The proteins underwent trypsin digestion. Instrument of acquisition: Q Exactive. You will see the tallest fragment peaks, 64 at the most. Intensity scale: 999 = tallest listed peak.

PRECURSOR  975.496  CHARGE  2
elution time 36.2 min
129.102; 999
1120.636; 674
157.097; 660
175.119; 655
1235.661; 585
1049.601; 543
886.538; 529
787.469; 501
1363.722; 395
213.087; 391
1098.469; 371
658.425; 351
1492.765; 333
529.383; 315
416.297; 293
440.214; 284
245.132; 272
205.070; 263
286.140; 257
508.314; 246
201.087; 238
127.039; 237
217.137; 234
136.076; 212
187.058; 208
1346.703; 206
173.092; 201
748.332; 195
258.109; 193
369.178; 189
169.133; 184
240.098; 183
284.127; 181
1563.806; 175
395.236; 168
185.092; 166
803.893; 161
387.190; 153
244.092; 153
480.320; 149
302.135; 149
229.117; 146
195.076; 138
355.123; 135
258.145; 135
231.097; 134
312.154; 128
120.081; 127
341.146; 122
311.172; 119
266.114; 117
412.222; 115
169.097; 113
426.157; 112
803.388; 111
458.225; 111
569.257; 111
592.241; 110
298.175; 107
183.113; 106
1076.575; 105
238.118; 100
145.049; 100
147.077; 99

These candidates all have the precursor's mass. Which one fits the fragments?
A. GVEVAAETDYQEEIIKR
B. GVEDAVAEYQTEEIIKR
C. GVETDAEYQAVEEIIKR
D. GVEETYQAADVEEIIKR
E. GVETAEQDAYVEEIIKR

Answer: E
Number of matched b and y ions: 7 for A, 7 for B, 10 for C, 8 for D and 16 for E.

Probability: 0.99
Peak annotations: 129.102 = a_2, 136.076 = imm(Y), 157.097 = b_2, 173.092 = internal-TA, 175.119 = y_1, 201.087 = internal-AE, 213.087 = internal-ET-H2O, 229.117 = internal-VE, 231.097 = internal-ET, 240.098 = internal-EQ-H2O, 244.092 = internal-QD, 258.109 = internal-EQ, 258.145 = a_3, 284.127 = internal-ETA-H2O, 286.140 = b_3, 302.135 = internal-ETA, 369.178 = b_4-H2O, 387.190 = b_4, 416.297 = y_3, 440.214 = b_5-H2O, 458.225 = b_5, 529.383 = y_4, 569.257 = b_6-H2O, 658.425 = y_5, 787.469 = y_6, 886.538 = y_7, 1049.601 = y_8, 1120.636 = y_9, 1235.661 = y_10, 1346.703 = y_11-NH3, 1363.722 = y_11, 1492.765 = y_12, 1563.806 = y_13